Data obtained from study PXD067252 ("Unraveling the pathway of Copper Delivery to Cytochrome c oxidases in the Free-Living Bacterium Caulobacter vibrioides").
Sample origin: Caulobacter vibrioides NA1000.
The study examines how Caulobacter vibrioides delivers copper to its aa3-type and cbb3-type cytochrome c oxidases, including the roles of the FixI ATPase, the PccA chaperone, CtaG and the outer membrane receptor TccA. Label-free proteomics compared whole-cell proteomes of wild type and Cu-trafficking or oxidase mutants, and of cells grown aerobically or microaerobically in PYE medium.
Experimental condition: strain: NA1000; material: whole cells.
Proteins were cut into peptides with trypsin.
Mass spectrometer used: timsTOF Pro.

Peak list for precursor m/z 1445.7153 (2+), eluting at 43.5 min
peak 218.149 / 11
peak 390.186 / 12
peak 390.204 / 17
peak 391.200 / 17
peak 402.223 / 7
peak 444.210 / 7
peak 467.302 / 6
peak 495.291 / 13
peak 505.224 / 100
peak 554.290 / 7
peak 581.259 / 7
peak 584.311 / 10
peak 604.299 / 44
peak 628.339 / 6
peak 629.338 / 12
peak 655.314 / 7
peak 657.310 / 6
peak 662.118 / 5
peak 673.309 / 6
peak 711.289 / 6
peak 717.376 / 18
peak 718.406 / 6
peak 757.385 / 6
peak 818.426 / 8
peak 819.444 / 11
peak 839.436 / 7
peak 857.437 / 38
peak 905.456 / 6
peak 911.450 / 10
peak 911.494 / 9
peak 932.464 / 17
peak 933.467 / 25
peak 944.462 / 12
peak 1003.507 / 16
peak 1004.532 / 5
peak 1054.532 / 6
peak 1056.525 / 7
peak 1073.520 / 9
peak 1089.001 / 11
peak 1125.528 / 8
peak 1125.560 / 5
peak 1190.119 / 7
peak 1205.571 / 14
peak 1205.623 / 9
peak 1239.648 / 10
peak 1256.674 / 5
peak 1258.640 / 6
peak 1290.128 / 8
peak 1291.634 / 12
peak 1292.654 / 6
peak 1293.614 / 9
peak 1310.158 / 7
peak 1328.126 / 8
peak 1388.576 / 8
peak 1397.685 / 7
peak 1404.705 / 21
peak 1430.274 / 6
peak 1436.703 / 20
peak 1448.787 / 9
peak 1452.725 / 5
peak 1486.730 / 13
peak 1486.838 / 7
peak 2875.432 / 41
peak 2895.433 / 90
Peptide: ALQSIDQTAQSITELSNSANTLVDGDAK
Probability: 0.90
Modified residues: none | Chemical formula: C119H200N34O49 | Monoisotopic mass: 2889.4203 Da | Mass error: -1.5 ppm | Bonds covered: 13 of 27 | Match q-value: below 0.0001 | Protein: ABC membrane transporter, periplasmic component (CCNA_02405, A0A0H3C9P7) | Protein positions: 202-229 | Taxon: Caulobacter vibrioides | Stretches of unproven order: A1-D6, Q7-T8, A9-Q10, S11-E14, S16-S18, G25-D26, A27-K28
Peak labels:
m/z 218.149: y_2+
m/z 390.204: y_4+
m/z 444.210: int QSID
m/z 495.291: b_5-H2O+
m/z 505.224: y_5+
m/z 604.299: y_6+
m/z 628.339: b_6+
m/z 717.376: y_7+
m/z 818.426: y_8+
m/z 839.436: b_8-H2O+
m/z 857.437: b_8+
m/z 911.450: b_9-NH3+
m/z 932.464: y_9+
m/z 1003.507: y_10+
m/z 1056.525: b_10+
m/z 1073.520: y_11-NH3+
m/z 1125.560: b_11-H2O+
m/z 1291.634: y_13+
m/z 1404.705: y_14+
m/z 1436.703: parent-H2O++
m/z 1486.730: b_14+